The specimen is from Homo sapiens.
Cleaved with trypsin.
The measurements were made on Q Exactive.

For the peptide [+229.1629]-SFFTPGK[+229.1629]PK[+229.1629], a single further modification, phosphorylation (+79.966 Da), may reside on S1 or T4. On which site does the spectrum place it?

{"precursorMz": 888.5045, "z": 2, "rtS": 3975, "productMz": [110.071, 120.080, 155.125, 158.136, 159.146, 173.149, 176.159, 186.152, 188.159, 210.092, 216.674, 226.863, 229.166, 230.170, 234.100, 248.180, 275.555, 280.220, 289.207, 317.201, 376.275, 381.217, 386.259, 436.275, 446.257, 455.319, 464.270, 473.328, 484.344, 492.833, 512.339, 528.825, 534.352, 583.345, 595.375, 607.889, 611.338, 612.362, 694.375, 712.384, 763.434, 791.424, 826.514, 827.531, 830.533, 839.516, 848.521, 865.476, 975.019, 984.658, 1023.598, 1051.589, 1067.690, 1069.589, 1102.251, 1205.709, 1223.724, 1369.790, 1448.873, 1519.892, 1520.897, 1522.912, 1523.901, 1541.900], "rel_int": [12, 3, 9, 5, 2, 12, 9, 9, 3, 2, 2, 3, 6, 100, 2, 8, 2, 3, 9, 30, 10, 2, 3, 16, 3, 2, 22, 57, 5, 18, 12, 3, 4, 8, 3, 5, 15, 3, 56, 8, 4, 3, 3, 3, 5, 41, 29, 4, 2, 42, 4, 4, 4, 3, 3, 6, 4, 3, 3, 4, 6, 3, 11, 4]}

The modification is assigned to T4: [+229.1629]-SFFT[+79.9663]PGK[+229.1629]PK[+229.1629]. b1 at 317.201, b2 at 464.270 and b3 at 611.338 can be matched with the modification on T4, but not with it on S1.

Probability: 0.99
Peaks accounted for:
120.080,Imm-F
230.170,tag ion
289.207,a1
317.201,b1
376.275,y1
436.275,a2
446.257,b2-H2O
455.319,y2-H2O
464.270,b2
473.328,y2
492.833,y5++
512.339,int PGK[+229.1629]
534.352,y6-H3PO4++
583.345,y6++
607.889,y7-H3PO4++
611.338,b3
694.375,b4-H3PO4
791.424,b5-H3PO4
839.516,precursor-H3PO4++
984.658,y5
1067.690,y6-H3PO4
1205.709,b7-H3PO4